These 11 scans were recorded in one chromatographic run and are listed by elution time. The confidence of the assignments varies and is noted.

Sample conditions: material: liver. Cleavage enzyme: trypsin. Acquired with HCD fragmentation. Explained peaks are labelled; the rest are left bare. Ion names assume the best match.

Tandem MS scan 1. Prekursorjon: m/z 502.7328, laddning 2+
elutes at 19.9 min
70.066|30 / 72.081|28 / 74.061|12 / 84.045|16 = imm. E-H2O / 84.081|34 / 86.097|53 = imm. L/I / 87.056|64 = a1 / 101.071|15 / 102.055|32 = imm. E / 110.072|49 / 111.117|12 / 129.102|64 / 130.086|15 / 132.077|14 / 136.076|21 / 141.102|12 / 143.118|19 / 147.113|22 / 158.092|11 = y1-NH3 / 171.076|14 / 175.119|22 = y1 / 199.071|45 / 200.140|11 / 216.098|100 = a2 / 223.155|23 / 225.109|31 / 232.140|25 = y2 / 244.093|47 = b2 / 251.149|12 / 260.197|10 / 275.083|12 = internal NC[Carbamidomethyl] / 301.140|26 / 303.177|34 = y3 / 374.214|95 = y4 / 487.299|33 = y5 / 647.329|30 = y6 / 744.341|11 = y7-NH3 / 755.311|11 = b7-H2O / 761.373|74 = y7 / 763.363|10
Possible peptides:
1. [Carbamidomethyl]-GENC[Carbamidomethyl]IAAGR | 0.65
2. GE[Carbamidomethyl]NC[Carbamidomethyl]IAAGR | 0.05
3. anything else | 0.30
The site of the modification is ambiguous.

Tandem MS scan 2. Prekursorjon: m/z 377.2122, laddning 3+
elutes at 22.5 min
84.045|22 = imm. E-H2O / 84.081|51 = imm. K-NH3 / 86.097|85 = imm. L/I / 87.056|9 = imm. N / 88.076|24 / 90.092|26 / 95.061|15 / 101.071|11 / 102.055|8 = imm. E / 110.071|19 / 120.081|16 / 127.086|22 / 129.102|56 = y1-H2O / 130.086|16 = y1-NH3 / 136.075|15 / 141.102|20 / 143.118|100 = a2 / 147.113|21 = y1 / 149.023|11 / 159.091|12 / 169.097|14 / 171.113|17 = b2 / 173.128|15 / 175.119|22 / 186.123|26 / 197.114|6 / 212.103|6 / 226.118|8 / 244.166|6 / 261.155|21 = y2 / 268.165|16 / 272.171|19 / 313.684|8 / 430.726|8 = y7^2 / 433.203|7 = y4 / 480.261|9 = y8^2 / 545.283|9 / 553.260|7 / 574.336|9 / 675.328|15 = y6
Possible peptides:
1. AVVK[Carbamidomethyl]LEGDNK | 0.80
2. anything else | 0.20

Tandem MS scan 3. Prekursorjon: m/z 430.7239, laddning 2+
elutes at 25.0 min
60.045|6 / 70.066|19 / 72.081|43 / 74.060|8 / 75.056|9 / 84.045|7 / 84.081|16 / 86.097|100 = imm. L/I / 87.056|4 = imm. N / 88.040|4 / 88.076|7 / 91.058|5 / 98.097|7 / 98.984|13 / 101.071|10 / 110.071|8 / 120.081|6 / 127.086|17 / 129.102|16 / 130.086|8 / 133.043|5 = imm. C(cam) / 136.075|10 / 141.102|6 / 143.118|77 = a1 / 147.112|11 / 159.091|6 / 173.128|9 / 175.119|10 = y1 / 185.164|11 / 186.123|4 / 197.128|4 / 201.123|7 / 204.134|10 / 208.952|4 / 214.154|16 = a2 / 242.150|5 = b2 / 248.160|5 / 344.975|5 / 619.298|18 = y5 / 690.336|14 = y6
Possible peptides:
1. [Carbamidomethyl]-IAGLC[Carbamidomethyl]NR | 0.25
2. anything else | 0.75

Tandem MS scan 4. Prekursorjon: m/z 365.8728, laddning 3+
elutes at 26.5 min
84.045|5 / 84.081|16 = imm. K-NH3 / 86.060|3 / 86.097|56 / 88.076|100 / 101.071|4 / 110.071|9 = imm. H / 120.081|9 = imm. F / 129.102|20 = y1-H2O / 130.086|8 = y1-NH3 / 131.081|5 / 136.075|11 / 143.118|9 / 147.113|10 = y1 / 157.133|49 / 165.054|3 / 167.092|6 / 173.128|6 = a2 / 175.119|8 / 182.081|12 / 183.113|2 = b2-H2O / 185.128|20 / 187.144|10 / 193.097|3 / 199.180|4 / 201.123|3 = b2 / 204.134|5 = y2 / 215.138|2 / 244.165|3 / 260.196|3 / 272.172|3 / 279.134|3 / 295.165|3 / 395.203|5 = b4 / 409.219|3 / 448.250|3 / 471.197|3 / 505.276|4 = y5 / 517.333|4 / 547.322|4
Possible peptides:
1. VTHGVPPGFGK | 0.70
2. anything else | 0.30

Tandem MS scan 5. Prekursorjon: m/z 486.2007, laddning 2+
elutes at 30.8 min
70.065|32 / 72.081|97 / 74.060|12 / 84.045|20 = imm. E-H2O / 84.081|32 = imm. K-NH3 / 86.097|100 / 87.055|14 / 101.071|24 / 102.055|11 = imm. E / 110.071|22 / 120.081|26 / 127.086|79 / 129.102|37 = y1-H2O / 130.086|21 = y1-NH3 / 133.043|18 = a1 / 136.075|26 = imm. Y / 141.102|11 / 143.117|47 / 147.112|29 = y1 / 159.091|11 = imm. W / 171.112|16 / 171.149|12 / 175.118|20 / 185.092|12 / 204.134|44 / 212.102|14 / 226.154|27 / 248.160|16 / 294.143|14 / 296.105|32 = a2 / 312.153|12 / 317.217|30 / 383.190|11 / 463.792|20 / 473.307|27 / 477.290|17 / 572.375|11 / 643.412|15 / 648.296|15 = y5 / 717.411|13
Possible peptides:
1. C[Carbamidomethyl]YWDAEK | 0.50
2. anything else | 0.50

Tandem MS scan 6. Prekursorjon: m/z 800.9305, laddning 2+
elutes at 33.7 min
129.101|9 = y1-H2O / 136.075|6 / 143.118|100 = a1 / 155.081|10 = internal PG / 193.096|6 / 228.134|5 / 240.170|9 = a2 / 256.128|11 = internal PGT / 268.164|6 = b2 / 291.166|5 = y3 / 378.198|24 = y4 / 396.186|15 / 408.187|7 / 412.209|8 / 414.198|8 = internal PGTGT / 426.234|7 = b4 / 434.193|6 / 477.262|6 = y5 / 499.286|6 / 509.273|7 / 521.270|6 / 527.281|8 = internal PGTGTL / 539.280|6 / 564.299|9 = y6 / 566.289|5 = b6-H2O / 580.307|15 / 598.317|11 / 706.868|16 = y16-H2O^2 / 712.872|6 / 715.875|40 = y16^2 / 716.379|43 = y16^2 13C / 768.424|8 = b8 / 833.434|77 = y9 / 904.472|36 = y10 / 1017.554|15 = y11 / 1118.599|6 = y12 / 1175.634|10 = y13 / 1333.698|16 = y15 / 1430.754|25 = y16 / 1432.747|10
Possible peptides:
1. [Carbamidomethyl]-IPGTGTLAPTASVSGSK | 0.85
2. anything else | 0.15
Intensity explained: 81%; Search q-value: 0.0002; Order not fixed by the main ion series: G3-T4, P9-A11, G15-K17

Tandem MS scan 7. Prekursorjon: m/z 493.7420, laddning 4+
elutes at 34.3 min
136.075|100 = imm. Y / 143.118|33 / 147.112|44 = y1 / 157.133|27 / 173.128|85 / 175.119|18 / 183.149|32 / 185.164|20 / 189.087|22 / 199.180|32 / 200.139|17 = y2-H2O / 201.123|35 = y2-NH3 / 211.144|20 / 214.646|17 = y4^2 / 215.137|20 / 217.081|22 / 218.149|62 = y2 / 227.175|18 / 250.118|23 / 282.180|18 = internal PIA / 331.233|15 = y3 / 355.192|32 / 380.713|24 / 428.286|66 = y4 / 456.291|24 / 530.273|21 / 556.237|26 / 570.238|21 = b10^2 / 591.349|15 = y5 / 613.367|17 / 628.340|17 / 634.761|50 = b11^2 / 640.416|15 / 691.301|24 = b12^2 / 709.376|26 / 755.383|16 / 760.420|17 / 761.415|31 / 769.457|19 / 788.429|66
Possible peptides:
1. ASHNGPDHWHELYPIAK | 0.90
Intensity explained: 40%; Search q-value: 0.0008; Order not fixed by the main ion series: A1-H10

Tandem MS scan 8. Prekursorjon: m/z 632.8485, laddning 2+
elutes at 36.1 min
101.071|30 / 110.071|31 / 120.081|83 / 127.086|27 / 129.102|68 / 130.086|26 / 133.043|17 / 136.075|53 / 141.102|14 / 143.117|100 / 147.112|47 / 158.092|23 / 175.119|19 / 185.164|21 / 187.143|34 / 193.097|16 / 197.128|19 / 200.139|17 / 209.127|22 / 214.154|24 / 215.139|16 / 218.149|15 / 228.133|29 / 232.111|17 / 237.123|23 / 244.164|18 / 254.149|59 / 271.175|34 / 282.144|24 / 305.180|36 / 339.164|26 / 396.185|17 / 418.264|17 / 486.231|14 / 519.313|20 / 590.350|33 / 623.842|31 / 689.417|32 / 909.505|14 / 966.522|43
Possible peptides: unknown

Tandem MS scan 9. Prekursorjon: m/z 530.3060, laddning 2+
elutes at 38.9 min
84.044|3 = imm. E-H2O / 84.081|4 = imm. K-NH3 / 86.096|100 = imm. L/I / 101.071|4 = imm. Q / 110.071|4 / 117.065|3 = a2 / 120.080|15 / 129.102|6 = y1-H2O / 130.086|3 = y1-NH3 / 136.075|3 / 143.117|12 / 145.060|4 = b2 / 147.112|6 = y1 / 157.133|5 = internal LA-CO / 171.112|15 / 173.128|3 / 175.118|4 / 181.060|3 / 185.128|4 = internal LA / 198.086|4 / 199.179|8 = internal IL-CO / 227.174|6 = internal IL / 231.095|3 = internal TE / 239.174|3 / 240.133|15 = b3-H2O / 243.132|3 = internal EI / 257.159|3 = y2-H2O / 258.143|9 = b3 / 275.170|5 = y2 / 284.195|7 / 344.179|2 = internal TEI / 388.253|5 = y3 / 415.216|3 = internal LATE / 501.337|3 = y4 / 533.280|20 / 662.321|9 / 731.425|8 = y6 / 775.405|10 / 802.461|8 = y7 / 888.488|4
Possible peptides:
1. GSLATEILQK | 0.99
Intensity explained: 66%; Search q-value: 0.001; Order not fixed by the main ion series: G1-S2, T5-E6

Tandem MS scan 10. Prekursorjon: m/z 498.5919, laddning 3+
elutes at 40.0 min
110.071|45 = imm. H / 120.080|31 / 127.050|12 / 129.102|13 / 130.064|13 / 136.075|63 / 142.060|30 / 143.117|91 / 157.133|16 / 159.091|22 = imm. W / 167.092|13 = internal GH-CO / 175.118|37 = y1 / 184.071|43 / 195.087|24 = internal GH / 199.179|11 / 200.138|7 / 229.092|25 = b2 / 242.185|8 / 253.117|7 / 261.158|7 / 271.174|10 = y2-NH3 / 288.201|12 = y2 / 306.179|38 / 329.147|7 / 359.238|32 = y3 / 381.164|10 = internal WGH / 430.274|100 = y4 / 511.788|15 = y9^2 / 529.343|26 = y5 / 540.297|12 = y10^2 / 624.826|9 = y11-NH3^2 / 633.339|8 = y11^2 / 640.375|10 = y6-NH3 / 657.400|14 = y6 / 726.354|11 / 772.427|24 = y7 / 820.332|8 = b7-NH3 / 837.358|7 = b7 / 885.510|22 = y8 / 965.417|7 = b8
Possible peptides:
1. [Carbamidomethyl]-GNWGHLDQVAALR | 0.70
2. anything else | 0.30

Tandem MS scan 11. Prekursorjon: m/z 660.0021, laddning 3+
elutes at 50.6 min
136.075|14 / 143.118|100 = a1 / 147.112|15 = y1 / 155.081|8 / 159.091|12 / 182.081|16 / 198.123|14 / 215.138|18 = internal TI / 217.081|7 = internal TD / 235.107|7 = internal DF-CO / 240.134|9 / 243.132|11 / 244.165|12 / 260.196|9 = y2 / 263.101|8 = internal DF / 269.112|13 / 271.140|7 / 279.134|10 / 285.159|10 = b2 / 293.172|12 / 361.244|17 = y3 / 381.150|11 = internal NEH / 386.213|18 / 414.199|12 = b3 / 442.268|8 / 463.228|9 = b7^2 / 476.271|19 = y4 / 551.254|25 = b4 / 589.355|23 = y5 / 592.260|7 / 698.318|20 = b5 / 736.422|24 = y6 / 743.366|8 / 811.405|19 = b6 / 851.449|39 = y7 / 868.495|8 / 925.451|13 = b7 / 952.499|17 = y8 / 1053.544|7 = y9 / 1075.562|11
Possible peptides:
1. [Carbamidomethyl]-LNEHFLNTTDFLDTIK | 0.75
2. anything else | 0.25